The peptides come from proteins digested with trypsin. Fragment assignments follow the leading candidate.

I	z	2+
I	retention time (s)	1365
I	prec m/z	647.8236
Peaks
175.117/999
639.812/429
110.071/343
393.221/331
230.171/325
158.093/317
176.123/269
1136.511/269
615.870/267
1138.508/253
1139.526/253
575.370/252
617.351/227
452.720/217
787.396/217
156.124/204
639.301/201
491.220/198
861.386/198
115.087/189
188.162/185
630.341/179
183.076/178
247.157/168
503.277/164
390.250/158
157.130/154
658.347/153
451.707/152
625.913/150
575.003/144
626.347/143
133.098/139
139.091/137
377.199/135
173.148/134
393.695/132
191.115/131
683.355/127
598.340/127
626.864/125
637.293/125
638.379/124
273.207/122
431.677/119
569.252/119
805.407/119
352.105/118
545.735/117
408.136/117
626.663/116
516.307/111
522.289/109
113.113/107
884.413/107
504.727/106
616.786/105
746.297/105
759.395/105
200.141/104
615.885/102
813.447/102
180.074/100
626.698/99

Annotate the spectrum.
110.071 imm H; 158.093 y1-NH3; 175.117 y1; 230.171 whole tag; 393.221 y3; 451.707 b6++; 491.220 y4-NH3; 503.277 b3-H2O; 504.727 y8++; 637.293 y5; 639.301 p-NH3++; 658.347 b4; 759.395 a5; 787.396 b5; 861.386 y7; 884.413 b6-H2O

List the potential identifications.
  [+229.1629]-GFSHEDFAR, probability 99%

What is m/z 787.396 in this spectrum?
Ion: b5. m/z: 787.396. Corresponds to the first 5 residues (GFSHE), charge 1+.

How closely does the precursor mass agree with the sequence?
Calculated m/z 647.8225 implies an error of +1.7 ppm.